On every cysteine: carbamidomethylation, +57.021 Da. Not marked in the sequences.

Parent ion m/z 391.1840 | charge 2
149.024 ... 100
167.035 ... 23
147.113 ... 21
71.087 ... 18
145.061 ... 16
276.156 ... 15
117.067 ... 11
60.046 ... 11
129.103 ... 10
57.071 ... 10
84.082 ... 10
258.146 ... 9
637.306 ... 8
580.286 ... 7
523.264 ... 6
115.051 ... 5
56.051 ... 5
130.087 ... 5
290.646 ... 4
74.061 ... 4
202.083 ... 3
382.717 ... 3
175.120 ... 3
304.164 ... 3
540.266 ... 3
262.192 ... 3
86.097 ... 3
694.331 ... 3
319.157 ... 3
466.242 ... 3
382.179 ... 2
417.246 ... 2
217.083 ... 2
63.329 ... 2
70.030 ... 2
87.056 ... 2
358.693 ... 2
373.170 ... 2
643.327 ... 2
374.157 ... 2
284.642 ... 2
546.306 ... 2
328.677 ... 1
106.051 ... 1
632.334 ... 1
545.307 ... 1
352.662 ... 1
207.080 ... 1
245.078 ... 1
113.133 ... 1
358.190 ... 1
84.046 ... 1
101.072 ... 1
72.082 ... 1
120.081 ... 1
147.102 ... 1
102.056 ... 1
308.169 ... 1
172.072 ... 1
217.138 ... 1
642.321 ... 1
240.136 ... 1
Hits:
1) SGGGGGRFS (99%)
Modifications: none
Elemental formula: C31H48N12O12
Calculated monoisotopic mass: 780.3515 Da
Error: +2.5 ppm
Matched intensity: 21%
Cleavages seen: 6 of 8
From protein: Keratin, type II cytoskeletal 1 (KRT1, P04264)
Organism: Homo sapiens
Precursor neutral mass: 780.353 Da
Cleavage: one end was not made by the enzyme
Stretches of unproven order: G6-F8
Peak assignments: 60.05 (a1+), 106.05 (y1+), 117.07 (a2+), 120.08 (Imm-F), 145.06 (b2+), 172.07 (int(GGG)), 202.08 (b3+), 290.65 (y6++), 319.16 (y7++), 382.18 (precursor-H2O++), 466.24 (y4+), 523.26 (y5+), 580.29 (y6+), 637.31 (y7+), 694.33 (y8+)

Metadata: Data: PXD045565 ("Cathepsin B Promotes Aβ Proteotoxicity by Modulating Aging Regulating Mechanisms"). Sample source (organism): Caenorhabditis elegans. Experimental condition: material: whole worm protein extract; extract: anti-Cy5 immunoprecipitation of probe-labelled proteins, gel band 20-70 kDa. Protein cleavage by trypsin. Data were collected with HCD fragmentation on Q Exactive.